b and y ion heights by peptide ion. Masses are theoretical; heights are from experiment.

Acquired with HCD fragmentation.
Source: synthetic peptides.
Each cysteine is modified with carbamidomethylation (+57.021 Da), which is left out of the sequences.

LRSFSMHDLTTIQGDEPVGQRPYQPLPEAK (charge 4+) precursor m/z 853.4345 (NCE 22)
147.1128[3] [y1]
218.1499[12] [y2]
430.2158[13] [b7²⁺]
444.2453[18] [y4]
487.7293[59] [b8²⁺]
544.2713[49] [b9²⁺]
594.7952[42] [b10²⁺]
645.3190[40] [b11²⁺]
670.3411[12] [y18³⁺]
692.3726[7] [y12²⁺]
701.8610[49] [b12²⁺]
722.3654[12] [b6]
765.8903[60] [b13²⁺]
790.4332[39] [y14²⁺]
794.4011[7] [b14²⁺]
851.9145[12] [b15²⁺]
854.9545[24] [y15²⁺]
859.4243[9] [b7]
912.4680[12] [y16²⁺]
916.4358[23] [b16²⁺]
940.9787[100] [y17²⁺]
989.8309[7] [b26³⁺]
1005.0080[92] [y18²⁺]
1061.5500[29] [y19²⁺]
1087.5353[9] [b9]
1112.0739[26] [y20²⁺]
1162.5977[26] [y21²⁺]
1219.1398[8] [y22²⁺]
1276.6532[9] [y23²⁺]

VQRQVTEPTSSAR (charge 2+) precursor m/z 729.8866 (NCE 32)
175.1190[40] [y1]
228.1343[21] [b2]
246.1561[5] [y2]
384.2354[30] [b3]
512.2939[9] [b4]
520.2802[5] [b9²⁺]
611.3624[9] [b5]
616.3231[12] [y11²⁺]
618.3206[100] [y6]
680.3524[11] [y12²⁺]
747.3632[17] [y7]
841.4526[89] [b7]
848.4108[39] [y8]
947.4792[25] [y9]
1075.5378[39] [y10]
1126.5851[9] [b10]
1213.6172[9] [b11]
1284.6543[21] [b12]

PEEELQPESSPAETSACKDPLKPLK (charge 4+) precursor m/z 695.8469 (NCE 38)
147.1128[20] [y1]
227.1026[77] [b2]
260.1969[11] [y2]
348.2444[3] [y6²⁺]
356.1452[45] [b3]
357.2496[100] [y3]
485.1878[82] [b4]
485.3446[12] [y4]
552.2993[6] [y15³⁺]
598.2719[40] [b5]
679.3790[6] [y12²⁺]
685.6857[4] [y19³⁺]
695.4814[50] [y6]
726.3304[34] [b6]
743.9003[4] [y13²⁺]
779.4189[10] [y14²⁺]
810.5084[7] [y7]
827.9453[24] [y15²⁺]
871.4613[6] [y16²⁺]
914.9773[8] [y17²⁺]
938.6033[5] [y8]
979.4986[4] [y18²⁺]
1028.0250[7] [y19²⁺]
1098.6340[5] [y9]
1169.6711[4] [y10]
1256.7031[5] [y11]
1357.7509[8] [y12]